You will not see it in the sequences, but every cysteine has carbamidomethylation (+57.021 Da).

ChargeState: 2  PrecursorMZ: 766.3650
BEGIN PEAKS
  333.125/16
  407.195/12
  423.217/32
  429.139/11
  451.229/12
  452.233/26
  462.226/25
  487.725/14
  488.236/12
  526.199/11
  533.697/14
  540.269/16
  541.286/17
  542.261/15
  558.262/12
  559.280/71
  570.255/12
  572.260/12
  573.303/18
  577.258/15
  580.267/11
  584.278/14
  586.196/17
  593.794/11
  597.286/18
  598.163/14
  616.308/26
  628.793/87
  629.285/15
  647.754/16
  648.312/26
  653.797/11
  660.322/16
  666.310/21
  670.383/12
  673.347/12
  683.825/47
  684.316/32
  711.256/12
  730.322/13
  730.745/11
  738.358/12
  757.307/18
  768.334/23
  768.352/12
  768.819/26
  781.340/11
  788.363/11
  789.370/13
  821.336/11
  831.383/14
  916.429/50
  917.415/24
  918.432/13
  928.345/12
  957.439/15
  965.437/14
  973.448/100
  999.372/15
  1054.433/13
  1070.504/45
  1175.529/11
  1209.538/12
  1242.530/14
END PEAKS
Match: KLDQSESQGPPQAF
Probability correct: 0.99
Also possible: none in contention
Elemental formula: C66H102N18O24 | Backbone bonds with an ion: 9 of 13 | Neutral mass: 1530.715 Da | Peptide ends: one end was not made by the enzyme
Peaks accounted for:
- y4, 462.226
- y5-NH3, 542.261
- y5, 559.280
- b11^2, 584.278
- y6, 616.308
- b12^2, 648.312
- b13^2, 683.825
- b6-NH3, 684.316
- b7, 788.363
- y8, 831.383
- b8, 916.429
- b9, 973.448
- b10, 1070.504
- y11, 1175.529

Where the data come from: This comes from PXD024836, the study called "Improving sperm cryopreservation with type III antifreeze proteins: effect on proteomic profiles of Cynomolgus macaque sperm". The sample: organism: Macaca fascicularis; material: sperm. The protein sample was treated with trypsin for digestion. Source instrument: timsTOF Pro.